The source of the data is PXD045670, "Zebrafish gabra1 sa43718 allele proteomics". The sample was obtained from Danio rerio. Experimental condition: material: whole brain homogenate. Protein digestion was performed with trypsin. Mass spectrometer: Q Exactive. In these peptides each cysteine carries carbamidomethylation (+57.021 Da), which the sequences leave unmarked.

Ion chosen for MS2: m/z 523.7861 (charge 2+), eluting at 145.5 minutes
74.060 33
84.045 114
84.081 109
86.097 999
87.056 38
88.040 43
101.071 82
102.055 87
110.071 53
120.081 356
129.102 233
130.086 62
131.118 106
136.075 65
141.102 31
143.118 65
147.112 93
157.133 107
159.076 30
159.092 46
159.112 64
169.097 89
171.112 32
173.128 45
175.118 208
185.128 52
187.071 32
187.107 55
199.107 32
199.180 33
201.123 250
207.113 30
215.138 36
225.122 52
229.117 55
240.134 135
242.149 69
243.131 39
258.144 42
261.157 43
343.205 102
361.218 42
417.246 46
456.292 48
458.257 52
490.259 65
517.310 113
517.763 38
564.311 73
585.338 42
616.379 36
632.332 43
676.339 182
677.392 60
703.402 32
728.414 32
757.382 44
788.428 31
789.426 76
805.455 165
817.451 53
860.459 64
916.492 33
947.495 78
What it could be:
1. VSALWESVR (secure, 99%)
Molecular formula: C47H75N13O14
Precursor mass error: +1.9 ppm
Intensity explained: 43%
Protein match: SUN domain-containing protein 1 (sun1b, E7EZV6)
Residues: 553-561
Peaks accounted for: [(84.045, "immonium E-H2O"), (86.097, "immonium L/I"), (102.055, "immonium E"), (159.092, "immonium W"), (159.112, "a2"), (169.097, "b2-H2O"), (175.118, "y1"), (187.107, "b2"), (240.134, "b3-H2O"), (258.144, "b3"), (343.205, "y3-H2O"), (361.218, "y3"), (490.259, "y4"), (676.339, "y5"), (789.426, "y6"), (860.459, "y7"), (947.495, "y8")]
Looks chimeric with: LQQLFLER (2+), giving b2 242.149, y3 417.246, y4 564.311, y5 677.392, y6 805.455